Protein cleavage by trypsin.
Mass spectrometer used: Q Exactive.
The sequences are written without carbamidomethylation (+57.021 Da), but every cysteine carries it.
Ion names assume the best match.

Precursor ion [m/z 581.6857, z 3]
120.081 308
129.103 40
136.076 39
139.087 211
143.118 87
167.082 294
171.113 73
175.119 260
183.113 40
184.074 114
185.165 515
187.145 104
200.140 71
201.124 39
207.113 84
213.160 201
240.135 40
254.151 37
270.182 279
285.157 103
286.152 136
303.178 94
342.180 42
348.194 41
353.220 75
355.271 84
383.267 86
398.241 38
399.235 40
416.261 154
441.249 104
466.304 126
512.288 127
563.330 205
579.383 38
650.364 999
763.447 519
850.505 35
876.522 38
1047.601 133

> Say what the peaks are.
y1 (175.119), y2 (303.178), y3 (416.261), y4 (563.330), y5 (650.364), y6 (763.447), y7 (876.522), y9 (1047.601), b2 (213.160), b3 (270.182), b4 (383.267), y2-NH3 (286.152), y3-NH3 (399.235), b9-NH3 (850.505), a2 (185.165), a4 (355.271), int. GL-CO (143.118), int. GL (171.113), int. VT-H2O (183.113), int. VT (201.124), int. LGN (285.157), int. LSF (348.194), int. LGNI (398.241), Imm-F (120.081)

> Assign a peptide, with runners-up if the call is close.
{"LVGLVTLGNILSFIQR": "almost certain"}

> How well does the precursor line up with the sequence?
Theory gives m/z 581.6891; the error is then -5.8 ppm.

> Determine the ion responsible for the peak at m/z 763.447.
m/z 763.447 represents y6, namely the last 6 residues (LSFIQR), charge 1+.

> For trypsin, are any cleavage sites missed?
Count: 0.